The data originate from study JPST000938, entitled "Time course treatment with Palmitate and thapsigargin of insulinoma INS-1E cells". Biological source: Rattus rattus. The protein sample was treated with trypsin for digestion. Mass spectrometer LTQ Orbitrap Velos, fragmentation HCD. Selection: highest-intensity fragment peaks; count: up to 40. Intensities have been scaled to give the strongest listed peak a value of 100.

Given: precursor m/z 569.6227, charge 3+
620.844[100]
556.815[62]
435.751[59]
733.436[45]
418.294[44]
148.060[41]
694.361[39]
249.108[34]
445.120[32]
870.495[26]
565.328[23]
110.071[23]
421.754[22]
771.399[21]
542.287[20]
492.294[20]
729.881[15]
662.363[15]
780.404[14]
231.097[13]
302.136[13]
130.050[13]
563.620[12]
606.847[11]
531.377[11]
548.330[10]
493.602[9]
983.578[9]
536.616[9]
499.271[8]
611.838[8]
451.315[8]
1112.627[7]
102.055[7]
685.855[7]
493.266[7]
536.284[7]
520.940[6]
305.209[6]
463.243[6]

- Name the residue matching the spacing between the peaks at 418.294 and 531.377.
  With a residue mass of 113.084, leucine or isoleucine (L/I) matches the gap of 113.083.

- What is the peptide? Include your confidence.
  [iTRAQ8plex]-LLSDHIEQM[Oxidation]ATE 99%

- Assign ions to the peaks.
  102.06 = Imm-E, 110.07 = Imm-H, 130.05 = y1-H2O, 148.06 = y1, 231.10 = y2-H2O, 249.11 = y2, 302.14 = y3-H2O, 305.21 = whole tag, 418.29 = b1, 435.75 = b5^2, 492.29 = b6^2, 531.38 = b2, 556.82 = b7^2, 563.62 = p-H2O^3, 611.84 = b8-H2O^2, 620.84 = b8^2, 694.36 = b9^2, 729.88 = b10^2, 733.44 = b4, 771.40 = b11-H2O^2, 780.40 = b11^2, 870.50 = b5, 983.58 = b6, 1112.63 = b7

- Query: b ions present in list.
  b1, b2, b4, b5, b6, b7, b8, b9, b10 and b11.

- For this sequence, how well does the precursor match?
  The error is -2.2 ppm relative to the theoretical m/z of 569.6239.

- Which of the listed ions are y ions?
  y1 and y2.